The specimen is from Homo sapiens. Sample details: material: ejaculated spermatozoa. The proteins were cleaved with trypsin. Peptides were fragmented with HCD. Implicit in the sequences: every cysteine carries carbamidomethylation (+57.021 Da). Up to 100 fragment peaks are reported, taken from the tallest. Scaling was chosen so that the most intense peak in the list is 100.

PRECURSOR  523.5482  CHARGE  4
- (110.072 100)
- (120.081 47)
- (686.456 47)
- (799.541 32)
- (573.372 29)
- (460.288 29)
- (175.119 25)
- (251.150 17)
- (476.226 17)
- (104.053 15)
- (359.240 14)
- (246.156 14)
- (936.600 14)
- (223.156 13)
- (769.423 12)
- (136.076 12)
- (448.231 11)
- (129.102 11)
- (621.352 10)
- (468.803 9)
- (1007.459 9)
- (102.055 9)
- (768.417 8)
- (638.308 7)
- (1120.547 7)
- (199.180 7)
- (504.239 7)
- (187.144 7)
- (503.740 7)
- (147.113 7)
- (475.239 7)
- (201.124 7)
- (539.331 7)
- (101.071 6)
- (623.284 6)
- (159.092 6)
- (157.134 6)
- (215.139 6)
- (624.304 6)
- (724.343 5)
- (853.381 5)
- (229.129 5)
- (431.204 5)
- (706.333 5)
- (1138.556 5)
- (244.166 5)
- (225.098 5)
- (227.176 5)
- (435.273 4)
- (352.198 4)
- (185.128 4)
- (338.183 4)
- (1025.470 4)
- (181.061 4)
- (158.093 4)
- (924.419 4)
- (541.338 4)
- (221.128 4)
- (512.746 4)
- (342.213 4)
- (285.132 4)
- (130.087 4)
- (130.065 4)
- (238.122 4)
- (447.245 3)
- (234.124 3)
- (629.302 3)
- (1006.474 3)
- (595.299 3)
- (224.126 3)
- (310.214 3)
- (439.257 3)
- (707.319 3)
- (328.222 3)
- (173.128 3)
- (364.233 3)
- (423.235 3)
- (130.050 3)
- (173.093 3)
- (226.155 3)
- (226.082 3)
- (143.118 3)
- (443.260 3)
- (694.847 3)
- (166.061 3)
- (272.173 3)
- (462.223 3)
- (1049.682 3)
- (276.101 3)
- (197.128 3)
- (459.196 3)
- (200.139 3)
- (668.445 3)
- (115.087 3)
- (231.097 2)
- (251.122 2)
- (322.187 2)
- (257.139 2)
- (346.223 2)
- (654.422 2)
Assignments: 101.071 -> a1 | 102.055 -> immonium E | 110.072 -> immonium H | 120.081 -> immonium F | 157.134 -> internal LA-CO | 158.093 -> y1-NH3 | 173.093 -> internal AT | 175.119 -> y1 | 185.128 -> internal LA | 187.144 -> internal TL-CO | 197.128 -> internal TL-H2O | 199.180 -> internal LL-CO | 215.139 -> internal TL | 223.156 -> internal LH-CO | 225.098 -> b2-H2O | 226.082 -> b2-NH3 | 227.176 -> internal LL | 229.129 -> y2-NH3 | 231.097 -> internal TE | 238.122 -> b4-H2O²⁺ | 246.156 -> y2 | 251.150 -> internal LH | 257.139 -> internal HF-CO | 285.132 -> internal HF | 310.214 -> internal LLT-H2O | 328.222 -> internal LLT | 338.183 -> b3-H2O | 342.213 -> y3-NH3 | 352.198 -> internal TLH | 359.240 -> y3 | 364.233 -> internal LHL | 423.235 -> internal ATLH | 443.260 -> y4-NH3 | 460.288 -> y4 | 462.223 -> b8-H2O²⁺ | 468.803 -> y8²⁺ | 475.239 -> b4-H2O | 476.226 -> b4-NH3 | 512.746 -> b9-H2O²⁺ | 573.372 -> y5 | 638.308 -> b11-NH3²⁺ | 668.445 -> y6-H2O | 686.456 -> y6 | 694.847 -> b12-NH3²⁺ | 724.343 -> b6-NH3 | 799.541 -> y7 | 853.381 -> b7-NH3 | 924.419 -> b8-NH3 | 936.600 -> y8 | 1025.470 -> b9-NH3 | 1049.682 -> y9 | 1138.556 -> b10-NH3
Leading candidate: QNLHFTEATLHLLLTLAR
Confidence: 99%
Could also be: n/a
Modified residues: none
Error: +0.0 ppm
Matched intensity: 70%
Backbone bonds with an ion: 9 of 17
From protein: Nucleoporin NUP188 (NUP188, Q5SRE5)
Measured neutral mass: 2090.164 Da